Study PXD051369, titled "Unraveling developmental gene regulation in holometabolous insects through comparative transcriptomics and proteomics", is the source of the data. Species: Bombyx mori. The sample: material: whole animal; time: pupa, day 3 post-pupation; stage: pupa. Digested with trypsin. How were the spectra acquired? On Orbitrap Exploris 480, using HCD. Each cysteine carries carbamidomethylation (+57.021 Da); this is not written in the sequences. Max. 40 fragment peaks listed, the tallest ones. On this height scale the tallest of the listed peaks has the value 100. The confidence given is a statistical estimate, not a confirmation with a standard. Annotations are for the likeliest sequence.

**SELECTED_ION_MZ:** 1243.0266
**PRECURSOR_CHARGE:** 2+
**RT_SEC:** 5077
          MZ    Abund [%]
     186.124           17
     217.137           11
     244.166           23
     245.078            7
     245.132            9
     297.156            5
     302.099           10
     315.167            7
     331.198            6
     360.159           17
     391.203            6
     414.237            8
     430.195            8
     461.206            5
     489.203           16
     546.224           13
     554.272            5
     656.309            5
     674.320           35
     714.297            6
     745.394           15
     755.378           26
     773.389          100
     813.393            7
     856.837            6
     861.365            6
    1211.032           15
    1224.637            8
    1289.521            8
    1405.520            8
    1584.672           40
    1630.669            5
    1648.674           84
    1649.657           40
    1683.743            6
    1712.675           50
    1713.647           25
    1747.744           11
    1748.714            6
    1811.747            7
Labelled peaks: 773.39 [b7], 1648.67 [y13-CH4SO], 1712.68 [y13], 674.32 [b6], 755.38 [b7-H2O], 244.17 [y2], 360.16 [b3], 186.12 [int(GK)], 489.20 [b4], 1211.03 [precursor-CH4SO(2+)], 745.39 [a7], 546.22 [b5], 1747.74 [y14-CH4SO], 217.14 [a2], 302.10 [int(DEG)], 245.13 [b2], 1289.52 [y10-CH4SO], 414.24 [int(EGKV)], 430.20 [int(DEGK)], 315.17 [int(EGK)], 245.08 [int(DE)], 1811.75 [y14], 391.20 [y3], 714.30 [y5], 861.37 [y6], 856.84 [y13(2+)], 461.21 [a4], 656.31 [b6-H2O], 297.16 [int(EGK-H2O)]
Ranking:
* MLDEGKVPFDM[+15.9949]SEEFCYM[+15.9949]PK [near certain]
Calculated monoisotopic mass: 2484.0357 Da; Share of listed intensity explained: 78%; Bonds covered: 10 of 19; Measured neutral mass: 2484.039 Da; Residues whose order the peaks leave open: M1-L2, P8-E14, C16-Y17, P19-K20